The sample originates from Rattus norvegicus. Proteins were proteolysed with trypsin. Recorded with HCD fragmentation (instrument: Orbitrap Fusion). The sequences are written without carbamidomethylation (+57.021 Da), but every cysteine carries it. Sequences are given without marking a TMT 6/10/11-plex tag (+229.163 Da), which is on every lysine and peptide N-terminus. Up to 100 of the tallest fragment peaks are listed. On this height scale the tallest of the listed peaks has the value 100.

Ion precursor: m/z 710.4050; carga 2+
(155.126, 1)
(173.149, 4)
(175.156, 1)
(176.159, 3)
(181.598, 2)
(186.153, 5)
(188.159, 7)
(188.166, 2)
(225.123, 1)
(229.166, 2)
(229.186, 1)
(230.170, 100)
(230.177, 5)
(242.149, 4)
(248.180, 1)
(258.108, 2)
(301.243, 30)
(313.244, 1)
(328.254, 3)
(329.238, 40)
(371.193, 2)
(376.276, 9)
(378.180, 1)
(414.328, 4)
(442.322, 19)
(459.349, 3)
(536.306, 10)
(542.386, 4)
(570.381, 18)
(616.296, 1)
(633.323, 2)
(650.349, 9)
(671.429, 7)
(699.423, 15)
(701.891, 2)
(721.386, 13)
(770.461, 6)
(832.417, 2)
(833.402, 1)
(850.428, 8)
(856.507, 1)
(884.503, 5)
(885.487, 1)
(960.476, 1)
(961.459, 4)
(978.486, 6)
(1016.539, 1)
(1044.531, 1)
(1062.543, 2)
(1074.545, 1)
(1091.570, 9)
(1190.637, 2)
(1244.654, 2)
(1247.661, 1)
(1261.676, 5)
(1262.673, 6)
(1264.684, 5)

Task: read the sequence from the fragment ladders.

The neutral mass of the precursor (m/z 710.4050, 2+) is 1418.795 Da.

y ladder from the C-terminus, baseline water + proton = 19.018:
y1 376.276: +357.258 = K(+229.16)
y2 536.306: +160.030 = C(+57.02)
y3 650.349: +114.043 = N
y4 721.386: +71.037 = A
y5 850.428: +129.042 = E
y6 978.486: +128.058 = Q
y7 1091.570: +113.084 = L/I
From the last y ion up to MH+: 328.23 = V with the terminal +229.16

b ions in order from the N-terminus, measured from a proton (1.007):
b1 329.238: +328.231 = V with the terminal +229.16
b2 442.322: +113.084 = L/I
b3 570.381: +128.059 = Q
b4 699.423: +129.042 = E
b5 770.461: +71.038 = A
b6 884.503: +114.042 = N
b7 1044.531: +160.028 = C(+57.02)
From the last b ion up to MH+ less water: 357.26 = K(+229.16)

Spectrum assigned to VLQEANCK (calc. 1418.796 Da). Caveat: nothing in these steps tells L from I.

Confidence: 99%
Fragment annotation: tag ion at 230.170, int. LQ at 242.149, int. QE at 258.108, a1 at 301.243, b1 at 329.238, int. LQE at 371.193, y1 at 376.276, a2 at 414.328, b2 at 442.322, y2 at 536.306, a3 at 542.386, b3 at 570.381, y3-NH3 at 633.323, y3 at 650.349, a4 at 671.429, b4 at 699.423, p-NH3++ at 701.891, y4 at 721.386, b5 at 770.461, y5-H2O at 832.417, y5-NH3 at 833.402, y5 at 850.428, a6 at 856.507, b6 at 884.503, y6-H2O at 960.476, y6-NH3 at 961.459, y6 at 978.486, a7 at 1016.539, b7 at 1044.531, y7-NH3 at 1074.545, y7 at 1091.570